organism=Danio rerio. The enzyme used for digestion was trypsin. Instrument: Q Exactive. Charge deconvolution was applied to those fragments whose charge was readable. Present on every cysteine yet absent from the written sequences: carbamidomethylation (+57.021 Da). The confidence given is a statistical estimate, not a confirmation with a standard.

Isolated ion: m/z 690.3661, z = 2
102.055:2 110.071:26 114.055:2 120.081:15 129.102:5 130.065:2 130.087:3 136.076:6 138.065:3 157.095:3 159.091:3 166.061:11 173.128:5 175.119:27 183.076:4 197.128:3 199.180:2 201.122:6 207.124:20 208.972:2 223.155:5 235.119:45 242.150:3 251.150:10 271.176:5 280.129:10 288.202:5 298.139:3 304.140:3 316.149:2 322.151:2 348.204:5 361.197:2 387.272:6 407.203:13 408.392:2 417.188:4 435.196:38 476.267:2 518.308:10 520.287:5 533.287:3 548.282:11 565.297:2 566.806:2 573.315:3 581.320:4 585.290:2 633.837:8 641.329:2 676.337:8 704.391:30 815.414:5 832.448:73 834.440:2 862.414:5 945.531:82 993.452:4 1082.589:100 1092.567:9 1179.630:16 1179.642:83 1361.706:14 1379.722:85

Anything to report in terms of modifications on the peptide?
Yep: acetylation on the N-terminus.

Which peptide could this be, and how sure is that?
[Acetyl]-ASPHLQWMVIR 0.99

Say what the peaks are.
y8: 1082.59
precursor: 1379.72
y9: 1179.64
y7: 945.53
y6: 832.45
PH internal: 235.12
b4: 435.20
y5: 704.39
y1: 175.12
imm H: 110.07
PH-28 internal: 207.12
a4: 407.20
b5: 548.28
HL internal: 251.15
y4: 518.31
b3-18: 280.13
y10^2: 633.84
b6: 676.34
y3: 387.27
y2: 288.20
y2-17: 271.18
HL-28 internal: 223.16
a5: 520.29
PHL internal: 348.20
y6-17: 815.41
b7: 862.41
b8: 993.45
b4-18: 417.19
b2-18: 183.08
y8-17^2: 533.29
b3: 298.14
imm W: 159.09
SPH-18 internal: 304.14
LQ internal: 242.15
SPH internal: 322.15
b1: 114.06